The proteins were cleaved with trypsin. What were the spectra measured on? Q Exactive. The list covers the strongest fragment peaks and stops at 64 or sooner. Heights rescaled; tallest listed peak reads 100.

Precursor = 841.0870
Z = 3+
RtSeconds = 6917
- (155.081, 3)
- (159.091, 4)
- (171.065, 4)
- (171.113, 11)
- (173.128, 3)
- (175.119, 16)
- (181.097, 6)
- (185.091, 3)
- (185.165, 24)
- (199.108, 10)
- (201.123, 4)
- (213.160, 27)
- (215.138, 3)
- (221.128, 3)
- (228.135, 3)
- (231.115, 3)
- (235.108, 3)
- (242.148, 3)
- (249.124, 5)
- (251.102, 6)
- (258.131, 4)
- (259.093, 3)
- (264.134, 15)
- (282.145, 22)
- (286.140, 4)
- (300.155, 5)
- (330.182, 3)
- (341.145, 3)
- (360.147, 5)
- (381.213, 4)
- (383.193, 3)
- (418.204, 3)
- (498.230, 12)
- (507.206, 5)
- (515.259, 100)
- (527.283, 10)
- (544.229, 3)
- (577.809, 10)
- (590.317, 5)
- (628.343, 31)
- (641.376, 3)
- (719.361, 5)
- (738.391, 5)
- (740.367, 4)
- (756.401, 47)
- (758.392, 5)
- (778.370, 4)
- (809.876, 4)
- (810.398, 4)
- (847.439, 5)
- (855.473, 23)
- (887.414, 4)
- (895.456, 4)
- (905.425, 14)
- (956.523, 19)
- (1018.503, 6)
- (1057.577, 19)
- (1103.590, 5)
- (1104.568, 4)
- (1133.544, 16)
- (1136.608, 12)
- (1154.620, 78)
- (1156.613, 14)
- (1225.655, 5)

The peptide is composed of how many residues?
23 residues long.

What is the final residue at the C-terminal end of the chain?
R (arginine).

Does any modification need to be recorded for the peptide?
No modifications to list.

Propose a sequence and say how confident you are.
* IVFTEEEGIDYAPTTVQLPGGER (prob. 0.99)

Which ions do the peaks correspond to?
515.259: y5, 1154.620: y11, 756.401: y7, 628.343: y6, 213.160: b2, 185.165: a2, 855.473: y8, 282.145: internal-EGI-H2O, 956.523: y9, 1057.577: y10, 175.119: y1, 1133.544: b10, 905.425: b8, 498.230: y5-NH3, 1136.608: y11-H2O, 171.113: internal-GI, 577.809: y11(2+), 527.283: internal-PTTVQ, 199.108: internal-PT, 181.097: y3(2+), 1018.503: b9, 507.206: internal-FTEE, 1225.655: y12, 249.124: y5-H2O(2+), 300.155: internal-EGI, 590.317: b5, 719.361: b6, 738.391: y7-H2O, 887.414: b8-H2O, 286.140: internal-GID, 201.123: internal-TV, 258.131: y5(2+), 228.135: internal-VQ, 418.204: y4, 235.108: internal-YA, 155.081: internal-PG, 173.128: internal-TV-CO, 341.145: internal-PGGE, 242.148: internal-QL, 259.093: internal-EE